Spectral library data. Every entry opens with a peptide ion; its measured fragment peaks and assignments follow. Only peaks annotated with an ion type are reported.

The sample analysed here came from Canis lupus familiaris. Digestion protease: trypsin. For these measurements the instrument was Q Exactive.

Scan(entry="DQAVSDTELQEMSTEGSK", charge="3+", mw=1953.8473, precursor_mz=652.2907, peakList={147.113: (10, "y(1)"), 213.087: (5, "internal-TE-H2O"), 226.082: (6, "b(2)-H2O"), 227.067: (18, "b(2)-NH3"), 231.097: (11, "internal-TE"), 234.145: (6, "y(2)"), 240.098: (5, "internal-QE-H2O"), 242.150: (20, "internal-LQ"), 244.093: (100, "b(2)"), 258.109: (12, "internal-QE"), 291.166: (46, "y(3)"), 315.130: (87, "b(3)"), 386.204: (10, "a(4)"), 414.198: (32, "b(4)"), 420.211: (18, "y(4)"), 433.158: (9, "internal-SDTE"), 489.715: (22, "y(9)-H2O²⁺"), 521.256: (23, "y(5)"), 590.282: (5, "y(6)-H2O"), 608.290: (65, "y(6)"), 616.259: (5, "b(6)"), 717.308: (12, "b(7)"), 739.328: (70, "y(7)"), 828.333: (18, "b(8)-H2O"), 846.353: (18, "b(8)"), 850.365: (16, "y(8)-H2O"), 868.372: (80, "y(8)"), 978.414: (5, "y(9)-H2O"), 979.411: (35, "y(9)-NH3"), 996.432: (37, "y(9)")})
How sure: 0.99